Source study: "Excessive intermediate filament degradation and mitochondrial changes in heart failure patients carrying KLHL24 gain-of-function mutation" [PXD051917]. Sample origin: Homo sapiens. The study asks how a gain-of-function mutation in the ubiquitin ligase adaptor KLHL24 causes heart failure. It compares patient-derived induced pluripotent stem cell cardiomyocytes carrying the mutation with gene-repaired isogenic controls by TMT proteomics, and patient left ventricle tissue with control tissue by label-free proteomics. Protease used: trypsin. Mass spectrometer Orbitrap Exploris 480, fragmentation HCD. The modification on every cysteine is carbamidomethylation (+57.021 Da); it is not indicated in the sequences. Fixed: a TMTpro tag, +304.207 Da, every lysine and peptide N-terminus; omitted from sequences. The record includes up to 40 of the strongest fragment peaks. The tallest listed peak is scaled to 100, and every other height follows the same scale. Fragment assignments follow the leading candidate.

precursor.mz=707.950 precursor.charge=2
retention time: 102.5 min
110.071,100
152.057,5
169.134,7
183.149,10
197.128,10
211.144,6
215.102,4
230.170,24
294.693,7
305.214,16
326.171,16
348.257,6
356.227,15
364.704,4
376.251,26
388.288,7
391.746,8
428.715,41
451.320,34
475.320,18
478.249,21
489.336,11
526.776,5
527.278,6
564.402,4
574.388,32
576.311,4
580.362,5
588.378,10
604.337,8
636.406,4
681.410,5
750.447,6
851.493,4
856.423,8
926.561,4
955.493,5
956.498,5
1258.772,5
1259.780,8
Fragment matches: 451.32 (y1), 564.40 (y2), 926.56 (y5), 376.25 (b1), 489.34 (b2), 636.41 (b3), 750.45 (b4), 851.49 (b5), 348.26 (a1), 305.21 (intact tag)
Suggested sequence: ALFNTLK
Certainty: high
PTMs: only the fixed ones
Elemental formula: C54[13C]14H113N11[15N]4O16
Calculated monoisotopic mass: 1413.8841 Da
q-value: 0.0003
From protein: Armadillo repeat-containing X-linked protein 1 (ARMCX1, Q9P291)
Residues: 110-116
Taxon: Homo sapiens
Neutral mass: 1413.885 Da
Order not shown by the fragments: none
Further peaks fit a co-eluting peptide: GNQHDVPVIPLDVVDNQTEK, 4+, precursor 707.14. Ions: 580.36 (y2), 604.34 (b3), 681.41 (y3), 856.42 (b5), 955.49 (b6)